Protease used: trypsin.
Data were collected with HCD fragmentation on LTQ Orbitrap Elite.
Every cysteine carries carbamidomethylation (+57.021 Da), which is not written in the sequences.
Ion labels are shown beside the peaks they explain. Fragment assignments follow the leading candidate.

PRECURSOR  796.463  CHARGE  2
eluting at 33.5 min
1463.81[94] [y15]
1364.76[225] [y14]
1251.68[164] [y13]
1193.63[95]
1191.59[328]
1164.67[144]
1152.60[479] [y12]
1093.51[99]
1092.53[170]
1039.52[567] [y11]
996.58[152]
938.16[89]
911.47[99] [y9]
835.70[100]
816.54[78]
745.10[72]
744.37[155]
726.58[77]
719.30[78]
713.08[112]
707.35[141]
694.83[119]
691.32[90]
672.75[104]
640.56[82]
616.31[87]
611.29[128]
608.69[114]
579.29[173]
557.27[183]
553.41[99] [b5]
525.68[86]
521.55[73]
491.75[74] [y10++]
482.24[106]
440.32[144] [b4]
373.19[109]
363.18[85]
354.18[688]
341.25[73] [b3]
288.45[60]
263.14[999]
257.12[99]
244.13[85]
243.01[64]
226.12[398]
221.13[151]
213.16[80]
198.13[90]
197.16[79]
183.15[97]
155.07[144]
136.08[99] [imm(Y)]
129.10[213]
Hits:
- KVLVIGASTGYGLASR, fairly confident, 90%
Intensity explained: 24% | Cleavages seen: 7 of 15 | Measured neutral mass: 1590.911 Da | Order not fixed by the main ion series: S8-R16